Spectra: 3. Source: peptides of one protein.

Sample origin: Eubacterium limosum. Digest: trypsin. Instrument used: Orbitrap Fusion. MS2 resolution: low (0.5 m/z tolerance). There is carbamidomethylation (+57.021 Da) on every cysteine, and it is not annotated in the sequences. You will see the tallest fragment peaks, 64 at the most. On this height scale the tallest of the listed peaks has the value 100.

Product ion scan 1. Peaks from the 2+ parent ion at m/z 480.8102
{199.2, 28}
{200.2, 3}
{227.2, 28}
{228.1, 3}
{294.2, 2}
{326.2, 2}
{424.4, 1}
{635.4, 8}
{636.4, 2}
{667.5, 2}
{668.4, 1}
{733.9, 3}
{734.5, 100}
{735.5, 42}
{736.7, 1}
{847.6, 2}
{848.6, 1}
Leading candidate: LIVDLIFK [99%]
Fragment matches: 294.2: y2, 635.4: y5, 734.5: y6, 847.6: y7, 227.2: b2, 326.2: b3, 667.5: b6, 199.2: a2, 636.4: y5 iso1, 668.4: b6 iso1, 735.5: y6 iso1, 848.6: y7 iso1

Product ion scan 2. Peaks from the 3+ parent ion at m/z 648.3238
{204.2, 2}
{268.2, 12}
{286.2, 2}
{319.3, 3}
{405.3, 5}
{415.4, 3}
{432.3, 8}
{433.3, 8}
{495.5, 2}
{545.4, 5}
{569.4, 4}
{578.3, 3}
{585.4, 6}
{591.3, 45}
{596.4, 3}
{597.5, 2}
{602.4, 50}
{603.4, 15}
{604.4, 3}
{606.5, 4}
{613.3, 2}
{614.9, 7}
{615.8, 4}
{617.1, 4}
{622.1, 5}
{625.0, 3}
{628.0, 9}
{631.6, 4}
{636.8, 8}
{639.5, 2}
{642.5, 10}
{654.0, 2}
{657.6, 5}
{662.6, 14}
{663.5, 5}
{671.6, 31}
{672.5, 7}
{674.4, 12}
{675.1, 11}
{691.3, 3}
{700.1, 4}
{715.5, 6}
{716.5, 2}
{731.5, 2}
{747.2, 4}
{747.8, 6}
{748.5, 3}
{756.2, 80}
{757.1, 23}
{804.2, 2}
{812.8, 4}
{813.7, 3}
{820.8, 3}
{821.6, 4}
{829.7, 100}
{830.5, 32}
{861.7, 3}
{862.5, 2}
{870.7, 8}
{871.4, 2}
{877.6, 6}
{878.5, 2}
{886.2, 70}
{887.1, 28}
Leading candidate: ATLFYDKDCNLGLLDGK [99%]
Fragment matches: 204.2: y2, 319.3: y3, 432.3: y4, 545.4: y5, 602.4: y6, 715.5: y7, 495.5: y9++, 617.1: y11++, 674.4: y12++, 756.2: y13++, 886.2: y15++, 591.3: y15+++, 286.2: b3, 433.3: b4, 596.4: b5, 614.9: b10++, 671.6: b11++, 268.2: b3-H2O, 578.3: b5-H2O, 662.6: b11-H2O++, 829.7: y14++ or y8, 642.5: p-H2O+++, 603.4: y6 iso1, 716.5: y7 iso1

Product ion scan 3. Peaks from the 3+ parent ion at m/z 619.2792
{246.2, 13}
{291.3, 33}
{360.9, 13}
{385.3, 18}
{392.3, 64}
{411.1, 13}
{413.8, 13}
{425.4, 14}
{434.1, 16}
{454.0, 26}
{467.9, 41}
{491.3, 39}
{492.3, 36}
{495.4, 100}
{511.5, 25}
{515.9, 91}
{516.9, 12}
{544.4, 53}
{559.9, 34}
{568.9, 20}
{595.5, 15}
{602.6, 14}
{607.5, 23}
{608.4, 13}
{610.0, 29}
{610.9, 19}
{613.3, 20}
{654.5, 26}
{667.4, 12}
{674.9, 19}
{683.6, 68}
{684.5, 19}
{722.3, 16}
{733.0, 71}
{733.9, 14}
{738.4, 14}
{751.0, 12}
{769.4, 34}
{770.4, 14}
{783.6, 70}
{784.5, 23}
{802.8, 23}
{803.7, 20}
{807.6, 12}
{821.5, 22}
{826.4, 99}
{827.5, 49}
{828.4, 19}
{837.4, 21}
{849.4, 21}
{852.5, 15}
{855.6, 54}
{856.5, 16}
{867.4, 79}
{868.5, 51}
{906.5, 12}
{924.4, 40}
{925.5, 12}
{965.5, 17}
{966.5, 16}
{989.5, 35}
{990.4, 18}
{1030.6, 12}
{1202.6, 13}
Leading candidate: YSISDTAEYGDYVTGSK [99%]
Fragment matches: 291.3: y3, 392.3: y4, 491.3: y5, 246.2: y5++, 654.5: y6, 769.4: y7, 385.3: y7++, 826.4: y8, 413.8: y8++, 989.5: y9, 495.4: y9++, 559.9: y10++, 595.5: y11++, 667.4: b6, 738.4: b7, 867.4: b8, 1030.6: b9, 515.9: b9++, 544.4: b10++, 1202.6: b11, 683.6: b12++, 733.0: b13++, 783.6: b14++, 855.6: b16++, 849.4: b8-H2O, 425.4: b8-H2O++, 613.3: p-H2O+++, 770.4: y7 iso1, 827.5: y8 iso1, 868.5: b8 iso1, 990.4: y9 iso1

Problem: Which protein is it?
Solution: Ketol-acid reductoisomerase (NADP(+)) (ilvC, A0A0U3G7G1).

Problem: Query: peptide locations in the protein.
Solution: ATLFYDKDCNLGLLDGK (2-18), LIVDLIFK (234-241), YSISDTAEYGDYVTGSK (249-265).

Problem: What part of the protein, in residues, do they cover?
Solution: A total of 42 of 329 residues (13%).